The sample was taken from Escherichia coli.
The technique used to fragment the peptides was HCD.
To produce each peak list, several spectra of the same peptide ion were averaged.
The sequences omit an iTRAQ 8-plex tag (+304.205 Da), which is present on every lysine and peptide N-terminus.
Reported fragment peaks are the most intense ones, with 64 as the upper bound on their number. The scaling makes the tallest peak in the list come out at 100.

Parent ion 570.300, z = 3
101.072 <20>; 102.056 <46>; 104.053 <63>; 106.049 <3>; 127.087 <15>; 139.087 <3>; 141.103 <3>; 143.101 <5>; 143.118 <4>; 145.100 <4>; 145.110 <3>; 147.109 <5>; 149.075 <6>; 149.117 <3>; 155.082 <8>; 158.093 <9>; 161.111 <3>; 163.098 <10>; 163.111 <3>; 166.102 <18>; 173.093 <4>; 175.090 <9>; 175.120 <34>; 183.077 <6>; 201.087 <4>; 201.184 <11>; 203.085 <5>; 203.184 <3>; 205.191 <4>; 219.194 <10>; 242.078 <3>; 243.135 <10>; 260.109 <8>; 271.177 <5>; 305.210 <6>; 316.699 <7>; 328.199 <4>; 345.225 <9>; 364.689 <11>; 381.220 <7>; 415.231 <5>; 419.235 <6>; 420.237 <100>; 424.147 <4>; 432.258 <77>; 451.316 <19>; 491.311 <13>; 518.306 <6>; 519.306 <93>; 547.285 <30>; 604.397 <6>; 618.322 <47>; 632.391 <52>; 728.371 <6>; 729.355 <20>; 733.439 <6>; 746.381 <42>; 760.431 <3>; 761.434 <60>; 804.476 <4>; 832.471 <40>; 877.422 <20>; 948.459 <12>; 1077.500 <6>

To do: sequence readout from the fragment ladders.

The precursor's neutral mass is 1707.878 Da, given m/z 570.300 and charge 3+.

From the C-terminus, the y series, with water plus one proton (19.018) as its origin:
y1 175.120: +156.102 = R
y3 345.225: +170.105 = maybe A + V, or G + L/I; order not shown
y4 432.258: +87.033 = S
y5 547.285: +115.027 = D
y6 618.322: +71.037 = A
y7 746.381: +128.059 = Q
y8 877.422: +131.041 = M
y9 948.459: +71.037 = A
y10 1077.500: +129.041 = E
Gap between the last y ion and the whole peptide (MH+): 631.39 = a gap that this step does not resolve

b series, N-terminal end first, starting from the mass of a proton (1.007):
b1 420.237: +419.230 = D with the terminal +304.21
b2 519.306: +99.069 = V
b3 632.391: +113.085 = L/I
b4 761.434: +129.043 = E
b5 832.471: +71.037 = A

Result: DVLEAMQADS<gap 170.105>R, incomplete where a mass is shown. L is written for L/I.

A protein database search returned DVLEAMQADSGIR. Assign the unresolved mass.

170.105: GI, 170.106 by calculation
Total: 1707.877 Da calculated, 1707.878 Da from the precursor.

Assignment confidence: 0.99
Peak labels: 175.120: y1+; 345.225: y3+; 432.258: y4+; 547.285: y5+; 618.322: y6+; 746.381: y7+; 877.422: y8+; 948.459: y9+; 1077.500: y10+; 420.237: b1+; 519.306: b2+; 632.391: b3+; 761.434: b4+; 832.471: b5+; 158.093: y1-NH3+; 271.177: y2-NH3+; 328.199: y3-NH3+; 415.231: y4-NH3+; 728.371: y7-H2O+; 729.355: y7-NH3+; 364.689: y7-H2O++; 491.311: a2+; 604.397: a3+; 733.439: a4+; 804.476: a5+; 173.093: EA-CO internal; 175.090: AM-CO internal; 183.077: EA-H2O internal; 201.087: EA internal; 203.085: AM internal; 243.135: LE internal; 260.109: MQ internal; 101.072: Imm-Q; 102.056: Imm-E; 104.053: Imm-M; 305.210: tag ion